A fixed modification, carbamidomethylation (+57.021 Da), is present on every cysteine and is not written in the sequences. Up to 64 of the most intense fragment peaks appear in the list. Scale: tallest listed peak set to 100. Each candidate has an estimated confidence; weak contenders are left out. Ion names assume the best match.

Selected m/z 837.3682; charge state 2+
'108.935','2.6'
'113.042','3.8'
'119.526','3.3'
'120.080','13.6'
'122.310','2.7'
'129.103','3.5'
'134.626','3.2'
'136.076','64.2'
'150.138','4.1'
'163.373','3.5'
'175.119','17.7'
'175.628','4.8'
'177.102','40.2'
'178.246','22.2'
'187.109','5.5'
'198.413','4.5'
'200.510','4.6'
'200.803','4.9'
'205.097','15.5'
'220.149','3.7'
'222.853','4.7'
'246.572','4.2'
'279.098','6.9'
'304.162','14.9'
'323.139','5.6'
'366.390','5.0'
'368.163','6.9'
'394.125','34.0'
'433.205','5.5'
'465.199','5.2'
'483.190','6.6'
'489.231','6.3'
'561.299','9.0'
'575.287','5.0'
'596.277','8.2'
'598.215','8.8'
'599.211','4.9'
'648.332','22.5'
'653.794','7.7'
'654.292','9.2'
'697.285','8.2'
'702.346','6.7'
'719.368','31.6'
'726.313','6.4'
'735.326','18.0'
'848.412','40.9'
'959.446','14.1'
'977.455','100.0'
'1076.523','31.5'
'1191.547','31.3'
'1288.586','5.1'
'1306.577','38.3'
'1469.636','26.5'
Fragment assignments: 175.119 y1+ | 304.162 y2+ | 433.205 y3+ | 561.299 y4+ | 648.332 y5+ | 719.368 y6+ | 848.412 y7+ | 977.455 y8+ | 489.231 y8++ | 1076.523 y9+ | 1191.547 y10+ | 596.277 y10++ | 1306.577 y11+ | 653.794 y11++ | 1469.636 y12+ | 735.326 y12++ | 205.097 b2+ | 368.163 b3+ | 483.190 b4+ | 598.215 b5+ | 697.285 b6+ | 702.346 y6-NH3+ | 959.446 y8-H2O+ | 726.313 y12-H2O++ | 177.102 a2+ | 279.098 int. YD | 394.125 int. YDD | 120.080 Imm-F | 136.076 Imm-Y | 654.292 y11++ isotope
Sequence: GFYDDVEEASKEER
Reliability: 99%
Chemical formula: C71H104N18O29 | Monoisotopic mass: 1672.7217 Da | Mass error: +0.1 ppm | Intensity explained: 85% | Bonds covered: 12 of 13 | Precursor neutral mass: 1672.722 Da

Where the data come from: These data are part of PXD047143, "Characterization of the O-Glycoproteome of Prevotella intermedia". The sample comes from Prevotella intermedia ATCC 25611 = DSM 20706. Cells lysed and fractionated; SDS-PAGE into 12 gel segments, in-gel trypsin digestion; Dionex UHPLC with Orbitrap Fusion Lumos, FAIMS, HCD/CID/ETD/EThcD. Sample details: strain: ATCC 25611. The digest was prepared with trypsin. Peptides were fragmented with HCD and the spectra were recorded on Orbitrap Fusion Lumos.